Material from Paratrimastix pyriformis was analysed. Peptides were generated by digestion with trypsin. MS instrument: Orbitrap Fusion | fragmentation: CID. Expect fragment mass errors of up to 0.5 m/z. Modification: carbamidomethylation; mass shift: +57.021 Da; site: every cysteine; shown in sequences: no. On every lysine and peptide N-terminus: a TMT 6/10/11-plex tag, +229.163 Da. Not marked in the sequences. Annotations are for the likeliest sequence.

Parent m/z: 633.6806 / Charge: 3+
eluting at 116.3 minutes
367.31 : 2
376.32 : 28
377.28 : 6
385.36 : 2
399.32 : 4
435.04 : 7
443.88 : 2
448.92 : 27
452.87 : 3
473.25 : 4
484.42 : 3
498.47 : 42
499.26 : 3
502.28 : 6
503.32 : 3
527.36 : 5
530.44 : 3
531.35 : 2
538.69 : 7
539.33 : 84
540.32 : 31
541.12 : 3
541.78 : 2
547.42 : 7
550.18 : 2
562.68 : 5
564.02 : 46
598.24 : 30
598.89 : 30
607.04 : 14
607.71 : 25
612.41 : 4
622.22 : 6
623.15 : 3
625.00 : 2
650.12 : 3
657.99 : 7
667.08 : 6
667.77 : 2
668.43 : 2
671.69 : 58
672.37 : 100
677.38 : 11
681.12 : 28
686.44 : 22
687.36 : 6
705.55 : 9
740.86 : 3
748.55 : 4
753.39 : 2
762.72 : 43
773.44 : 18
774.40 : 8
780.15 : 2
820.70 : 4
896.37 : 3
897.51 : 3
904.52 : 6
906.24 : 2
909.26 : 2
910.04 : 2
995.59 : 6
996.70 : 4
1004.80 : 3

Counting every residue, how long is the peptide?
It contains 12 residues.

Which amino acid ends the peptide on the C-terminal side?
Lysine, K.

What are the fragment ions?
376.32 y(1) +K | 539.33 y(2) +Y | 686.44 y(3) +F | 773.44 y(4) +S | 904.52 y(5) +M | 502.28 y(6)++ +V | 367.31 b(1) +H | 896.37 b(6) | 448.92 b(6)++ | 995.59 b(7) +V | 498.47 b(7)++ | 564.02 b(8)++ +M | 607.71 b(9)++ +S | 681.12 b(10)++ +F | 762.72 b(11)++ +Y | 598.24 b(9)-H2O++ | 377.28 y(1) isotope | 540.32 y(2) isotope | 687.36 y(3) isotope | 774.40 y(4) isotope | 996.70 b(7) isotope

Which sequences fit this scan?
HPADFVVMSFYK
ID confidence: confident

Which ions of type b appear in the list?
b1, b6, b7, b8, b9, b10 and b11.

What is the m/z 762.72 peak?
The signal at m/z 762.72 is annotated b(11)++: the first 11 residues (HPADFVVMSFY), charge 2+.

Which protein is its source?
Molybdenum cofactor sulfurase (PAPYR_1951, A0ABQ8USH1), residues 350 to 361.